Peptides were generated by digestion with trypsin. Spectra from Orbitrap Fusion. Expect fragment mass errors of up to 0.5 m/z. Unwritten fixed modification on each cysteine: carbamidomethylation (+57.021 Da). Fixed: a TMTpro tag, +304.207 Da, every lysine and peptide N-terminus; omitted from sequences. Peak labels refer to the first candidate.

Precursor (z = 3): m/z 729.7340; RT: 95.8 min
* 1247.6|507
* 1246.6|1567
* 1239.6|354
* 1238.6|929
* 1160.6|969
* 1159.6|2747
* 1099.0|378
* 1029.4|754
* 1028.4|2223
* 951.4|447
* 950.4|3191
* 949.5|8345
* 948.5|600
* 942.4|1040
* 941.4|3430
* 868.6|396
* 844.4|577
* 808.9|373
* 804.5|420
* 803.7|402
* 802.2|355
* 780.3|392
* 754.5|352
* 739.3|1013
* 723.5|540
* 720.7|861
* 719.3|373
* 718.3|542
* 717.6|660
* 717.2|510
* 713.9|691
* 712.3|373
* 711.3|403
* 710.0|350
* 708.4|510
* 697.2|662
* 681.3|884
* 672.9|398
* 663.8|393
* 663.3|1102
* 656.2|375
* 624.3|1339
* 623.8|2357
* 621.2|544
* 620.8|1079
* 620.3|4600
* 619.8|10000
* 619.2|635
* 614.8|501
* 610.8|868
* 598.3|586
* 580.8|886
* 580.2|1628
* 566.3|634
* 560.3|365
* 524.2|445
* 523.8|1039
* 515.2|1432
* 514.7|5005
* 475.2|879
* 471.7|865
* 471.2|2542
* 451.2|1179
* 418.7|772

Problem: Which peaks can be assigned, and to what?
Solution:
451.2: y1
566.3: y2
681.3: y3
844.4: y4
941.4: y5
471.2: y5++
1028.4: y6
1238.6: y8
619.8: y8++
624.3: b3
739.3: b4
949.5: b6
475.2: b6++
523.8: b7++
1159.6: b8
580.2: b8++
1246.6: b9
623.8: b9++
610.8: y8-H2O++
514.7: b7-H2O++ or y6++
663.3: y3-H2O or b10-H2O++
942.4: y5 M+1
950.4: b6 M+1
1029.4: y6 M+1
1160.6: b8 M+1
1239.6: y8 M+1
1247.6: b9 M+1

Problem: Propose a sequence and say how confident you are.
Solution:
  TAFDPLPISPYDDK: 0.99

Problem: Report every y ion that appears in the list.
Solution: y1, y2, y3, y4, y5, y6 and y8.

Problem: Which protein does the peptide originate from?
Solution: Peptidase M20 domain containing 1 (PM20D1, A0A5F7ZJ41), residues 392 to 405 (other genes whose proteins hold it: 1).

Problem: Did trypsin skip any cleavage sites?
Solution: No missed cleavages.